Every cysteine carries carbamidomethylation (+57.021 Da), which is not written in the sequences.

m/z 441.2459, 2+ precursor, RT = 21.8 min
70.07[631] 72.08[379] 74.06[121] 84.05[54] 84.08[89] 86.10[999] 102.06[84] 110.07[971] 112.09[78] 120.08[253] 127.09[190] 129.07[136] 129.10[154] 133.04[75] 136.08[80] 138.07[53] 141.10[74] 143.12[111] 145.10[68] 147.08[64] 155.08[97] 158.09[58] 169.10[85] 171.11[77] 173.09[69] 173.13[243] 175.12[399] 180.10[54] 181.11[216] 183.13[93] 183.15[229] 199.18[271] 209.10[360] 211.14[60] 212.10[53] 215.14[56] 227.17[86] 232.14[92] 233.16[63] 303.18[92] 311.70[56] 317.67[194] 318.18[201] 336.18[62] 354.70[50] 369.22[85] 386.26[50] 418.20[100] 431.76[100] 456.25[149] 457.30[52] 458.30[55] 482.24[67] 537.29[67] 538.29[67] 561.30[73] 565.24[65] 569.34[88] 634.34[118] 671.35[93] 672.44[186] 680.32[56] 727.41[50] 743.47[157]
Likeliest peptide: GPGTLSPPR
Conf.: near certain
Other possibilities: none close
Modified residues: none
Chemical formula: C38H64N12O12
Mass error: +0.7 ppm
Share of listed intensity explained: 31%
Peak assignments:
70.07  Imm-P
74.06  Imm-T
86.10  Imm-L/I
112.09  Imm-R-NH3
127.09  a2
155.08  b2
158.09  y1-NH3
175.12  y1
212.10  b3
369.22  y3
456.25  y4
569.34  y5
727.41  y7

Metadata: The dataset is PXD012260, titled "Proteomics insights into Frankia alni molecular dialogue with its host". The material is from Frankia alni ACN14a. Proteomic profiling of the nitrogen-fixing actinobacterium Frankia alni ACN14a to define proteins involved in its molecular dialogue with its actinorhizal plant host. Digestion of the proteins employed trypsin. Instrument | Q Exactive.